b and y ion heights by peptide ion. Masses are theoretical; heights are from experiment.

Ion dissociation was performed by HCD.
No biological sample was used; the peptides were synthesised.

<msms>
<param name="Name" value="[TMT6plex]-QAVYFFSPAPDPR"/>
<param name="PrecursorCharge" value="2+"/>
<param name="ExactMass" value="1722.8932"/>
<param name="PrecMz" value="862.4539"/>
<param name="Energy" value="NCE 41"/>
<masses>175.119 272.172 358.229 429.266 528.334 691.398 838.466 985.534 1072.567</masses>
<heights>34 100 19 26 22 16 8 3 2</heights>
<annotation>"y1" "y2" "b1" "b2" "b3" "b4" "b5" "b6" "b7"</annotation>
</msms>

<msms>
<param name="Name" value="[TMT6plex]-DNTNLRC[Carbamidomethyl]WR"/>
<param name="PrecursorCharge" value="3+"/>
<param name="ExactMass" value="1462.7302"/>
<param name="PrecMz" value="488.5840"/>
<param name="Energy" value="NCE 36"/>
<masses>175.119 261.118 339.169 345.197 361.198 395.711 452.732 459.240 472.262 503.256 521.229 552.277 560.288 674.331 787.415 1103.547</masses>
<heights>85 4 3 35 17 10 4 43 17 3 57 16 100 36 12 3</heights>
<annotation>"y1" "y3++" "y4++" "b1" "y2" "y5++" "y6++" "b2" "b6++" "y7++" "y3" "b7++" "b3" "b4" "b5" "b7"</annotation>
</msms>

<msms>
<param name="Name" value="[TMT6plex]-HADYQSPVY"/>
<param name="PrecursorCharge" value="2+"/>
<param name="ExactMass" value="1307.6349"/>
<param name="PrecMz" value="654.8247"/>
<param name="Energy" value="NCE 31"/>
<masses>182.081 281.150 358.682 367.229 378.202 422.711 438.266 465.234 466.227 514.754 553.293 716.357 844.415 931.447 1127.568</masses>
<heights>12 12 13 13 42 33 12 12 44 29 75 59 93 100 5</heights>
<annotation>"y1" "y2" "b4++" "b1" "y3" "b5++" "b2" "y4" "b6++" "b7++" "b3" "b4" "b5" "b6" "b8"</annotation>
</msms>

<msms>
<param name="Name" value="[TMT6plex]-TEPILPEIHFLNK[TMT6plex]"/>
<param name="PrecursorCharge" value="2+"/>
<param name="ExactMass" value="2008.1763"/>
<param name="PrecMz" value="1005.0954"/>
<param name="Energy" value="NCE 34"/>
<masses>331.218 376.276 460.260 490.319 557.313 603.403 613.858 630.363 670.397 703.898 750.471 760.440 775.469 783.481 817.461 887.530 1000.614 1009.577 1122.661 1129.657 1226.709 1259.720 1339.794 1406.788 1549.930</masses>
<heights>24 25 100 26 10 28 9 5 50 5 29 3 9 68 8 31 11 16 12 3 44 5 6 3 9</heights>
<annotation>"b1" "y1" "b2" "y2" "b3" "y3" "y8++" "b9++" "b4" "b10++" "y4" "b11++" "y11++" "b5" "b12++" "y5" "y6" "b7" "b8" "y7" "y8" "b9" "y9" "b10" "y11"</annotation>
</msms>

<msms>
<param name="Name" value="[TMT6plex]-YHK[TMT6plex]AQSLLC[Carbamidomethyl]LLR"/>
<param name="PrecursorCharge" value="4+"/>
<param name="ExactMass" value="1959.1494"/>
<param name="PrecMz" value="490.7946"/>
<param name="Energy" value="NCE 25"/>
<masses>175.119 265.650 281.163 288.203 296.522 320.201 337.705 362.887 391.898 401.287 429.592 444.279 467.287 479.797 520.630 543.827 561.318 587.343 643.885 674.402 700.427 787.486 874.518 1002.576</masses>
<heights>14 8 10 8 9 13 13 48 73 19 34 14 21 30 4 16 100 50 59 78 18 15 24 4</heights>
<annotation>"y1" "b2++" "y4++" "y2" "b3+++" "b4+++" "y5++" "b5+++" "b6+++" "y3" "b7+++" "b3++" "b8+++" "b4++" "b9+++" "b5++" "y4" "b6++" "b7++" "y5" "b8++" "y6" "y7" "y8"</annotation>
</msms>

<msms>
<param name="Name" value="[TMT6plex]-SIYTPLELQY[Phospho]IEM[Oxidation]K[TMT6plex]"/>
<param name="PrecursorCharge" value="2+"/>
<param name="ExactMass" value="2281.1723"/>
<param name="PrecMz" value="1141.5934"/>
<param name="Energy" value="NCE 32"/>
<masses>317.202 376.276 430.286 523.311 593.350 652.354 694.397 765.438 794.898 904.534 1008.467 1033.577 1146.661 1249.610 1274.719 1378.653 1517.749 1588.790 1630.833 1689.837</masses>
<heights>26 34 45 10 56 11 100 5 3 9 7 26 7 7 9 5 5 24 4 5</heights>
<annotation>"b1" "y1" "b2" "y2" "b3" "y3" "b4" "y4" "y10++" "b6" "y5" "b7" "b8" "y7" "b9" "y8" "b10" "y10" "b11" "y11"</annotation>
</msms>

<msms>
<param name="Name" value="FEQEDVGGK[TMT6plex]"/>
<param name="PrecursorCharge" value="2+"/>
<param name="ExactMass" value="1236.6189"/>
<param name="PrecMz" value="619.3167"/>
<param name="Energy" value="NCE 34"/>
<masses>277.118 376.276 405.177 433.297 481.261 490.319 534.219 589.387 649.246 704.414 833.457 961.515</masses>
<heights>14 6 10 18 1 100 4 25 6 24 16 4</heights>
<annotation>"b2" "y1" "b3" "y2" "y7++" "y3" "b4" "y4" "b5" "y5" "y6" "y7"</annotation>
</msms>

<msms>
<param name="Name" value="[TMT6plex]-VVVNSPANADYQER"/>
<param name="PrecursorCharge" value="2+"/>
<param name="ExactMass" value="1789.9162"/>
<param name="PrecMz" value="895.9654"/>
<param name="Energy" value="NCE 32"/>
<masses>175.119 304.162 329.239 428.307 432.220 527.375 532.244 595.283 641.418 710.310 728.450 781.348 966.428 1010.583 1063.480 1081.620 1150.512 1196.647 1264.555 1359.711 1363.624 1462.692 1487.769 1616.812</masses>
<heights>37 5 100 88 5 48 2 99 40 5 41 5 4 7 35 5 19 26 33 3 31 34 2 6</heights>
<annotation>"y1" "y2" "b1" "b2" "y3" "b3" "y9++" "y4" "b4" "y5" "b5" "y6" "y8" "b8" "y9" "b9" "y10" "b10" "y11" "b11" "y12" "y13" "b12" "b13"</annotation>
</msms>

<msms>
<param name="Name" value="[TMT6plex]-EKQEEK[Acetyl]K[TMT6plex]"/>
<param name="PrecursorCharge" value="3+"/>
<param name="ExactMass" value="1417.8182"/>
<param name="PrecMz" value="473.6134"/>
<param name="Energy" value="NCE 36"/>
<masses>273.694 308.187 376.276 487.308 546.381 615.366 675.424 744.409 804.466 873.452</masses>
<heights>6 2 100 26 25 7 14 1 3 2</heights>
<annotation>"y2++" "b3++" "y1" "b2" "y2" "b3" "y3" "b4" "y4" "b5"</annotation>
</msms>

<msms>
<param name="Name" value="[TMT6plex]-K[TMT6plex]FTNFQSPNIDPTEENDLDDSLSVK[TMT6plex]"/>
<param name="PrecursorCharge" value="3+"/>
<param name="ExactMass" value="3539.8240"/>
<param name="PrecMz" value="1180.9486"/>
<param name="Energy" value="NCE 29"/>
<masses>376.276 475.344 548.831 562.376 587.428 612.861 656.377 675.460 734.497 761.925 818.467 835.544 875.980 877.519 895.946 924.506 949.587 975.030 992.546 1039.552 1096.656 1104.073 1105.630 1115.550 1161.094 1218.608 1220.657 1224.714 1311.746 1334.700 1390.177 1433.693 1463.743 1522.842 1592.785 1635.926 1693.833 1750.953 1790.886 1905.913</masses>
<heights>35 8 5 28 8 31 50 10 5 50 27 3 100 23 16 3 10 3 27 7 11 5 21 10 2 9 13 35 43 18 3 3 17 10 8 9 6 24 38 11</heights>
<annotation>"y1" "y2" "b5++" "y3" "b1" "b6++" "b7++" "y4" "b2" "b9++" "b10++" "b3" "b11++" "y6" "y14++" "b12++" "b4" "b13++" "y7" "b14++" "b5" "b15++" "y8" "y18++" "b16++" "b17++" "y9" "b6" "b7" "y10" "b20++" "b21++" "y11" "b9" "y12" "b10" "y13" "b11" "y14" "y15"</annotation>
</msms>

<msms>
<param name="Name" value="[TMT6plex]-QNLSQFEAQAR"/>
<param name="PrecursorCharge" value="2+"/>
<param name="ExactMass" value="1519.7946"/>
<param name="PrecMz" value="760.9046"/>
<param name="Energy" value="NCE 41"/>
<masses>175.119 246.156 358.229 374.215 425.214 445.252 472.272 574.294 585.356 672.388 721.363 800.446 849.421 936.453 947.515 1049.537 1076.557 1147.594 1163.580 1275.653</masses>
<heights>100 21 81 13 7 84 99 13 56 51 17 84 13 35 24 20 27 13 28 4</heights>
<annotation>"y1" "y2" "b1" "y3" "y7++" "y4" "b2" "y5" "b3" "b4" "y6" "b5" "y7" "y8" "b6" "y9" "b7" "b8" "y10" "b9"</annotation>
</msms>

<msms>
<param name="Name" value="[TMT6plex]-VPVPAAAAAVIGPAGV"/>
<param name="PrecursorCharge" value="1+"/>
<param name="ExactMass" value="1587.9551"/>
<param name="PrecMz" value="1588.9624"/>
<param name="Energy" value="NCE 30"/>
<masses>329.239 343.198 400.219 426.291 513.303 525.360 612.372 693.450 764.487 835.524 906.561 977.598 1064.610 1076.667 1189.751 1246.772 1260.731 1414.862 1471.883</masses>
<heights>50 7 9 7 7 62 3 18 22 28 41 82 4 100 63 29 3 2 2</heights>
<annotation>"b1" "y4" "y5" "b2" "y6" "b3" "y7" "b5" "b6" "b7" "b8" "b9" "y13" "b10" "b11" "b12" "y15" "b14" "b15"</annotation>
</msms>

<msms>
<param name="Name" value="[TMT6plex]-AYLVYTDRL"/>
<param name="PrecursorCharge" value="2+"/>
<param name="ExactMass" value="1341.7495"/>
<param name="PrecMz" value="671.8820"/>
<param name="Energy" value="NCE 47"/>
<masses>132.102 288.203 301.207 403.230 464.271 504.278 577.355 667.341 676.423 766.409 839.486 879.493 1042.557 1055.561</masses>
<heights>3 62 85 6 100 3 82 4 31 7 3 2 2 3</heights>
<annotation>"y1" "y2" "b1" "y3" "b2" "y4" "b3" "y5" "b4" "y6" "b5" "y7" "y8" "b7"</annotation>
</msms>

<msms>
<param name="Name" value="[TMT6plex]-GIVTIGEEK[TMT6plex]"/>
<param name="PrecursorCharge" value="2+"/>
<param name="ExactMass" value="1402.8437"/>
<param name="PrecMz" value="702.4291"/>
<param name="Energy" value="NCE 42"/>
<masses>287.192 376.276 400.276 499.344 505.318 600.392 634.361 691.382 713.476 770.497 804.466 899.540 905.514 1004.583 1028.583 1117.667</masses>
<heights>76 38 100 66 28 63 12 58 16 11 19 16 29 15 9 3</heights>
<annotation>"b1" "y1" "b2" "b3" "y2" "b4" "y3" "y4" "b5" "b6" "y5" "b7" "y6" "y7" "b8" "y8"</annotation>
</msms>